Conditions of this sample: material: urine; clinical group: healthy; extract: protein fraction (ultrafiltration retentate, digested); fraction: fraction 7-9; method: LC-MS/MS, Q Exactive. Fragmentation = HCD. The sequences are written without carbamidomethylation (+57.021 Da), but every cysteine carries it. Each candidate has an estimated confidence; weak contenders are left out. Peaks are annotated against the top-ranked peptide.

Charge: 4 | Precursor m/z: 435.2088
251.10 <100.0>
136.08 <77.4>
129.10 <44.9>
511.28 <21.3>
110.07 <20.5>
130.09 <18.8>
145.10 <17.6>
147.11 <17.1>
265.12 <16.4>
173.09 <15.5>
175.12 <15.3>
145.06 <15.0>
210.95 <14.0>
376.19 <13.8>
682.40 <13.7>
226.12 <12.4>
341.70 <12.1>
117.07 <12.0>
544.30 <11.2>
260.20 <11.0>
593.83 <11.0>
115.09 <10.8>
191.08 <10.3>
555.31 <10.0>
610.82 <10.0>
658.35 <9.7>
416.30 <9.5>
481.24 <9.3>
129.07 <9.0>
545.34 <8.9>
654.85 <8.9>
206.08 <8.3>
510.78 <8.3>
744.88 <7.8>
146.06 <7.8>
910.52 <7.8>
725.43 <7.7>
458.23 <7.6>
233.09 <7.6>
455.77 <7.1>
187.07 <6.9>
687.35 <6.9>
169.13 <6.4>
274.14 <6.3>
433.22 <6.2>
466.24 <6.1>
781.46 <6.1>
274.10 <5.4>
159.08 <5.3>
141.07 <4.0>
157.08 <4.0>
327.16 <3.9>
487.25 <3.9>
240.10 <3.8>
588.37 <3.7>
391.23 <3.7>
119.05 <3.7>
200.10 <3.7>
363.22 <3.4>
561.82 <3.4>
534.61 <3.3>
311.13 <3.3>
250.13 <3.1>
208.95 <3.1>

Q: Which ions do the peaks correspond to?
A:
- immonium H, 110.07
- y(1)-H2O+, 129.10
- y(1)-NH3+, 130.09
- immonium Y, 136.08
- y(1)+, 147.11
- a(2)+, 251.10
- y(2)+, 260.20
- int SGE, 274.10
- y(6)++, 363.22
- y(8)++, 455.77
- y(12)+++, 458.23
- int HSQI, 466.24
- y(13)+++, 487.25
- y(10)-CH4SO++, 561.82
- y(5)+, 588.37
- y(10)++, 593.83
- y(11)++, 658.35
- y(6)+, 725.43

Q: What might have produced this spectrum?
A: DYSGEM(+15.99)EGKHSQILK
How sure: 0.99

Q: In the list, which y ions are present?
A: y1, y2, y5, y6, y8, y10, y11, y12 and y13.